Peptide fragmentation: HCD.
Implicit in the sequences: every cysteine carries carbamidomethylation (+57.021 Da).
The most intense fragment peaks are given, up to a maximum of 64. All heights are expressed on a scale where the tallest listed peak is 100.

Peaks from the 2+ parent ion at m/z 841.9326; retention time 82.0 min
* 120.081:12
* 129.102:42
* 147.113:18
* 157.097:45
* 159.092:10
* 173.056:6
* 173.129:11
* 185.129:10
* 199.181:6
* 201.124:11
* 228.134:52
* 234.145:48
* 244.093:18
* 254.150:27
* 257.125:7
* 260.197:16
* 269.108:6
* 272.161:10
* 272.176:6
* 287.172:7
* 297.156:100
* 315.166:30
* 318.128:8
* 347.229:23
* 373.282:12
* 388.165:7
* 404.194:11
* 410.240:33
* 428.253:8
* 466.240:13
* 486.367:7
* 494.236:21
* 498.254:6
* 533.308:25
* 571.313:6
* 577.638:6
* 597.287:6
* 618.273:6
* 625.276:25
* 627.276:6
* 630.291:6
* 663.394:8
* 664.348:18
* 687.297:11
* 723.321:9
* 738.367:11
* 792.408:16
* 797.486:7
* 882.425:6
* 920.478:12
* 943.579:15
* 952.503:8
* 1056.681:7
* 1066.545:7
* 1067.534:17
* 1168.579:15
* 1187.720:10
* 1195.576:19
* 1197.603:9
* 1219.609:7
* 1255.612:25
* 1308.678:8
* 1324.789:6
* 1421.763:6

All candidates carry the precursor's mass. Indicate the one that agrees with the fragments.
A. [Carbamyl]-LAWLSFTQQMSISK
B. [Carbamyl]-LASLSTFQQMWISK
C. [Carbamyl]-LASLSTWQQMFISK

B fits best. Ion types: b and y; matched: 5 for A, 13 for B and 10 for C.

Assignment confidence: 99%
Peak assignments: 147.113 [y1+], 234.145 [y2+], 347.229 [y3+], 533.308 [y4+], 664.348 [y5+], 792.408 [y6+], 1067.534 [y8+], 1168.579 [y9+], 1255.612 [y10+], 157.097 [b1+], 228.134 [b2+], 315.166 [b3+], 428.253 [b4+], 297.156 [b3-H2O+], 410.240 [b4-H2O+], 129.102 [a1+], 287.172 [a3+], 173.129 [internal-SL-CO], 201.124 [internal-SL], 254.150 [internal-ASL-H2O], 257.125 [internal-QQ], 272.161 [internal-ASL], 318.128 [internal-MW], 388.165 [internal-QQM], 404.194 [internal-FQQ], 120.081 [immonium F], 159.092 [immonium W]